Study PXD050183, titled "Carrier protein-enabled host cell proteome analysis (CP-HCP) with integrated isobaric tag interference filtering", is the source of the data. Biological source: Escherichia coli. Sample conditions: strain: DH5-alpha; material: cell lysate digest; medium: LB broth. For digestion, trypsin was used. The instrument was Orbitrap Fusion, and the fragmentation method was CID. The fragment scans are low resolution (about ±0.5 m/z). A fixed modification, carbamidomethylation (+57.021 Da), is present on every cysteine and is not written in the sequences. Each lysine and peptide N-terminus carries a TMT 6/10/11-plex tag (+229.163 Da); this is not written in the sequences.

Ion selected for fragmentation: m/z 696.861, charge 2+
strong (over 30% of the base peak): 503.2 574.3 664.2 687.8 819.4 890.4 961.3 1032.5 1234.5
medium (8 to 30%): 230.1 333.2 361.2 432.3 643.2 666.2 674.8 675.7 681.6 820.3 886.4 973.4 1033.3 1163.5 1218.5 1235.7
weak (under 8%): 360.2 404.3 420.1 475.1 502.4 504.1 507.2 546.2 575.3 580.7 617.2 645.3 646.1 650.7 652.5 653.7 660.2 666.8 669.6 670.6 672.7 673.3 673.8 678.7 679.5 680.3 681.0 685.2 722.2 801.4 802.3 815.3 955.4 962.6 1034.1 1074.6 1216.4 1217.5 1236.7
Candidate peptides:
* MAAAPSGASTGSR	0.99
Mods: only the fixed ones
Chemical formula: C53[13C]4H98N17[15N]O20S
Intensity explained: 62%
Residues whose order the peaks leave open: S6-G7, G11-S12
Interpreted peaks: y4 (420.1); y5 (507.2); y8 (722.2); y9 (819.4); y10 (890.4); y11 (961.3); y12 (1032.5); b1 (361.2); b2 (432.3); b3 (503.2); b4 (574.3); b7 (815.3); b8 (886.4); b9 (973.4); b10 (1074.6); b12 (1218.5); y7-H2O (617.2); y9-H2O (801.4); y9-NH3 (802.3); b9-H2O (955.4); a1 (333.2); a2 (404.3); a4 (546.2); a5 (643.2); p-H2O 2+ (687.8); b3 13C (504.1); b4 13C (575.3); y9 13C (820.3); y12 13C (1033.3)